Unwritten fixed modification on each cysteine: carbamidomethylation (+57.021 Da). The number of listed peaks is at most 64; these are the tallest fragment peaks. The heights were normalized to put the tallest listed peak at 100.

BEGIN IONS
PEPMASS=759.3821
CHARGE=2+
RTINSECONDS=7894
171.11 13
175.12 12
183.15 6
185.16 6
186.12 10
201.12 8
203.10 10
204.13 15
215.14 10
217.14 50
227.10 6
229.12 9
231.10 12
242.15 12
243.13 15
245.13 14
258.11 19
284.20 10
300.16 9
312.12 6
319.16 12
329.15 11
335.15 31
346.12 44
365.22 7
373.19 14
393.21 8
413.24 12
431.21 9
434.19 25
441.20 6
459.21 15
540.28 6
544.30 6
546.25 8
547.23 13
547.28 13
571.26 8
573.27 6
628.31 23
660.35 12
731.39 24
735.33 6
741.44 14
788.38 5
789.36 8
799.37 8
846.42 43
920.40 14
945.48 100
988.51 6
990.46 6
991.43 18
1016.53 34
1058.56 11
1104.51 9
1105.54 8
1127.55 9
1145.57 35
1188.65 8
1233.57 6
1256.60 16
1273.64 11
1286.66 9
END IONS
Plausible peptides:
1. MLQEAVDALIDN(deam)GK	0.99
Modified residues: deamidation on N12 | Calculated mass: 1516.7443 Da | Mass error: +3.5 ppm | Backbone bonds with an ion: 11 of 13 | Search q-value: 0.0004 | Source protein: DNA-directed RNA polymerase subunit beta' (rpoC, O67763) | Protein positions: 429-442 | Neutral mass: 1516.750 Da | Order not shown by the fragments: M1-L2, G13-K14
Labelled peaks: y9+ (945.48) | a2+ (217.14) | y8+ (846.42) | y11+ (1145.57) | y10+ (1016.53) | y4+ (434.19) | y7+ (731.39) | y12-H2O++ (628.31) | internal QE (258.11) | y12-NH3+ (1256.60) | y2+ (204.13) | b2+ (245.13) | b3+ (373.19) | y5+ (547.28) | internal AV (171.11) | y3+ (319.16) | internal DALI (413.24) | y6+ (660.35) | internal LQ (242.15) | internal QEA (329.15) | y12+ (1273.64) | y2-H2O+ (186.12) | internal ID (229.12) | internal EAV (300.16) | y11-H2O+ (1127.55) | internal ID-CO (201.12) | b5+ (573.27)

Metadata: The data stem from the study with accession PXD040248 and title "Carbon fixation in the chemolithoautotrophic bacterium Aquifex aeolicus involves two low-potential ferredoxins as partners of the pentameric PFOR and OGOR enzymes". The sample derives from Aquifex aeolicus. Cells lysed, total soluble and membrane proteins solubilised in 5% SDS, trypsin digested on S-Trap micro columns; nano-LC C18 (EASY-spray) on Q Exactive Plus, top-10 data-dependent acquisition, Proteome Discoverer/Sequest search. Conditions of this sample: strain: VF5; material: cells; medium: SME mineral medium with thiosulfate under H2/CO2; time: late exponential phase; extract: total protein extract (5% SDS), S-Trap digestion. Digested with trypsin. The experiment used HCD for fragmentation.